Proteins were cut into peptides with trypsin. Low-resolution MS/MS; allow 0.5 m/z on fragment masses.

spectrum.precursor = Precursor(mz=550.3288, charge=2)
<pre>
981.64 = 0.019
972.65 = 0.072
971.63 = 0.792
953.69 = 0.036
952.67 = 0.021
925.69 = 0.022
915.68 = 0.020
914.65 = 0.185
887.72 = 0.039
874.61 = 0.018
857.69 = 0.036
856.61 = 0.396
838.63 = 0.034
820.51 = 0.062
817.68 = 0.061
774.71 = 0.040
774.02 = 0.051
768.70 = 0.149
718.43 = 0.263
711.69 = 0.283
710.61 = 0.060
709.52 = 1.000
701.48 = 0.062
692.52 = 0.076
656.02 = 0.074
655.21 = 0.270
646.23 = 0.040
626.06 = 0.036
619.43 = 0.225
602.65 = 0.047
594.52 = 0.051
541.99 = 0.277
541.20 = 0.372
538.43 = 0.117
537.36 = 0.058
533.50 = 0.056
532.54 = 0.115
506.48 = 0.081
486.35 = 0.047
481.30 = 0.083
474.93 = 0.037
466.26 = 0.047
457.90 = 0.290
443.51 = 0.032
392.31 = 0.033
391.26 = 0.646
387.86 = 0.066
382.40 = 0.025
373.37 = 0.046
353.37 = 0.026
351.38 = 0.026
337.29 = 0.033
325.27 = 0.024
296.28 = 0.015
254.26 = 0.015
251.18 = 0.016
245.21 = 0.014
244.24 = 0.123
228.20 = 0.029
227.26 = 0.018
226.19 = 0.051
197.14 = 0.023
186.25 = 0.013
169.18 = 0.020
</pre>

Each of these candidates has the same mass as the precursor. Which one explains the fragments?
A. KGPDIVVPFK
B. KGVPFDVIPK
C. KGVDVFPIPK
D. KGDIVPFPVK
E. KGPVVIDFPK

Option E. The matched b and y ions number 10 for A, 10 for B, 9 for C, 6 for D and 17 for E.

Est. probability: 0.99
Annotation: 709.52: b7+, 971.63: y9+, 391.26: y3+, 856.61: b8+, 541.20: p-H2O++, 457.90: y8++, 718.43: y6+, 619.43: y5+, 914.65: y8+, 244.24: y2+, 481.30: b5+, 506.48: y4+, 692.52: b7-NH3+, 972.65: y9+ 13C, 701.48: y6-NH3+, 817.68: y7+, 710.61: b7+ 13C, 226.19: y2-H2O+, 594.52: b6+, 486.35: y9++, 373.37: y3-H2O+, 857.69: b8+ 13C, 838.63: b8-H2O+, 392.31: y3+ 13C, 382.40: b4+, 915.68: y8+ 13C, 169.18: b2-NH3+, 186.25: b2+